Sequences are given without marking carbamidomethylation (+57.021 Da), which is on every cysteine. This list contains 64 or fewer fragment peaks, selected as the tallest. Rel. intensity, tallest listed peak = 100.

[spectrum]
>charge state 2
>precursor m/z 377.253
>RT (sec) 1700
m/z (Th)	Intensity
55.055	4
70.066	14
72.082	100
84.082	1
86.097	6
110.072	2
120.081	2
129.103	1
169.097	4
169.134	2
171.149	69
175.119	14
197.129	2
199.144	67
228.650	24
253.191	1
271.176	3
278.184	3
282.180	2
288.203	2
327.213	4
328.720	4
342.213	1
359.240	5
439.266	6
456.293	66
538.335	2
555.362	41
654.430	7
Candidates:
* VVVPALR [secure, 99%]
Modifications: none; Share of listed intensity explained: 96%; Bond coverage: 6 of 6; Species: Myxococcus xanthus; Precursor neutral mass: 752.491 Da; Residues the ladder does not order: none
Annotated peaks: 175.119 -> y_1; 288.203 -> y_2; 359.240 -> y_3; 456.293 -> y_4; 228.650 -> y_4^2+; 555.362 -> y_5; 278.184 -> y_5^2+; 654.430 -> y_6; 199.144 -> b_2; 271.176 -> y_2-NH3; 342.213 -> y_3-NH3; 439.266 -> y_4-NH3; 538.335 -> y_5-NH3; 171.149 -> a_2; 169.097 -> internal-PA; 169.134 -> internal-VP-CO; 197.129 -> internal-VP; 282.180 -> internal-PAL; 70.066 -> P immonium; 72.082 -> V immonium; 86.097 -> L/I immonium

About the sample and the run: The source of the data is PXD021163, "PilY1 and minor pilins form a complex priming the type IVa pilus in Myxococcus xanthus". The sample material stems from Myxococcus xanthus DK 1622. Recorded for this sample: strain: DK1622 derivative. Protease for the digest: trypsin. Instrument of acquisition: Q Exactive.